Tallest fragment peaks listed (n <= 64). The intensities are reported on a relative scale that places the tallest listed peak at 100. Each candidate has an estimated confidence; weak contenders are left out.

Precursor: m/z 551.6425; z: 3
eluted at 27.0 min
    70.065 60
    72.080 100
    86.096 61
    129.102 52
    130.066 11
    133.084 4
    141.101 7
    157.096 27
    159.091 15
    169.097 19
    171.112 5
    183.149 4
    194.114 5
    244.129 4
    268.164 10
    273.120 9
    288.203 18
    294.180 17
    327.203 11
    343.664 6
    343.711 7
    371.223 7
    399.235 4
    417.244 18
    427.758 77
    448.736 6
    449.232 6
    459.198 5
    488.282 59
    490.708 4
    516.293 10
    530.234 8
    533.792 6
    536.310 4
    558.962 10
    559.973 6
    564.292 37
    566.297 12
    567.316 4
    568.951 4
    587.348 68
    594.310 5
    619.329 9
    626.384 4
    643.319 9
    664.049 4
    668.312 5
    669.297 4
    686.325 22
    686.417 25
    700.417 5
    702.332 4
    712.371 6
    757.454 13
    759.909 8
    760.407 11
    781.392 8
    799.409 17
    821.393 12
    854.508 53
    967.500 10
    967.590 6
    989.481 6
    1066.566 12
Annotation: imm V at 72.08, y8++ at 427.76, y5 at 587.35, imm L/I at 86.10, imm P at 70.07, y4 at 488.28, y8 at 854.51, a2 at 129.10, b2 at 157.10, y6 at 686.42, b7 at 686.33, PA internal at 169.10, y3 at 417.24, y2 at 288.20, y5++ at 294.18, b8 at 799.41, imm W at 159.09, y7 at 757.45, b11 at 1066.57, b10 at 967.50, PAV internal at 268.16, SGQ internal at 273.12, b8-H2O at 781.39, y6++ at 343.71, PA-CO internal at 141.10, y9 at 967.59, b7-H2O at 668.31, SGQW internal at 459.20, AV internal at 171.11, b3 at 244.13, y3-H2O at 399.24, b7-NH3 at 669.30, PAVVAE internal at 567.32
Suggested sequence: GVSGQWALPAVVAELR, 99%
Matched intensity: 77% | Bonds covered: 10 of 15 | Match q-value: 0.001 | Measured neutral mass: 1651.906 Da

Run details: Digested with trypsin. Fragmentation: CID.